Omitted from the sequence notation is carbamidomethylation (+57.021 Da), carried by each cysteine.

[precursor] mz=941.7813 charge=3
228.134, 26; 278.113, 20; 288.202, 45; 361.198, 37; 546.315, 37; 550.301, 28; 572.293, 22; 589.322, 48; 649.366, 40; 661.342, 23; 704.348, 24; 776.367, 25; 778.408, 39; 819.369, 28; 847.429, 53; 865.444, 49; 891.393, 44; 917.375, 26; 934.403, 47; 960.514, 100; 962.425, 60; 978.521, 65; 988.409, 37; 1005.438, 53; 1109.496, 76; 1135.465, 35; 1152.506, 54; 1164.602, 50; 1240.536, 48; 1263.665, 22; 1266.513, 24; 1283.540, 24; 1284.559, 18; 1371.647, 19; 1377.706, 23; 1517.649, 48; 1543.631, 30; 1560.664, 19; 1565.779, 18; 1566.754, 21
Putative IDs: {"ILHDAVESLWVGGYMFADDDGK[+43.0058]WR": "90%"}
Mods: carbamylation on K22 | Elemental formula: C128H183N33O38S | Precursor mass error: +3.5 ppm | Intensity explained: 66% | Bonds covered: 16 of 23 | Observed mass: 2822.322 Da | Residues whose order the peaks leave open: I1-A5, G21-K22, W23-R24
Annotation:
228.134, 26 unassigned; 278.113, 20 internal GGY; 288.202, 45 unassigned; 361.198, 37 y2; 546.315, 37 unassigned; 550.301, 28 b5; 572.293, 22 y4-NH3; 589.322, 48 y4; 649.366, 40 b6; 661.342, 23 unassigned; 704.348, 24 y5; 776.367, 25 unassigned; 778.408, 39 b7; 819.369, 28 y6; 847.429, 53 b8-H2O; 865.444, 49 b8; 891.393, 44 unassigned; 917.375, 26 y7-NH3; 934.403, 47 y7; 960.514, 100 b9-H2O; 962.425, 60 unassigned; 978.521, 65 b9; 988.409, 37 y8-NH3; 1005.438, 53 y8; 1109.496, 76 unassigned; 1135.465, 35 y9-NH3; 1152.506, 54 y9; 1164.602, 50 b10; 1240.536, 48 unassigned; 1263.665, 22 b11; 1266.513, 24 y10-NH3; 1283.540, 24 y10; 1284.559, 18 unassigned; 1371.647, 19 unassigned; 1377.706, 23 b13; 1517.649, 48 unassigned; 1543.631, 30 y13-NH3; 1560.664, 19 y13; 1565.779, 18 unassigned; 1566.754, 21 unassigned

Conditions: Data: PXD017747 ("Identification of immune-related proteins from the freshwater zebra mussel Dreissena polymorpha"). The sample comes from Dreissena polymorpha. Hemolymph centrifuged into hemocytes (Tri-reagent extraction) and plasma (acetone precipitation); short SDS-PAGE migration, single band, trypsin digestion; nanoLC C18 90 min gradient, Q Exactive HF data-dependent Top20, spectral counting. Digestion enzyme: trypsin. Instrument | Q Exactive HF.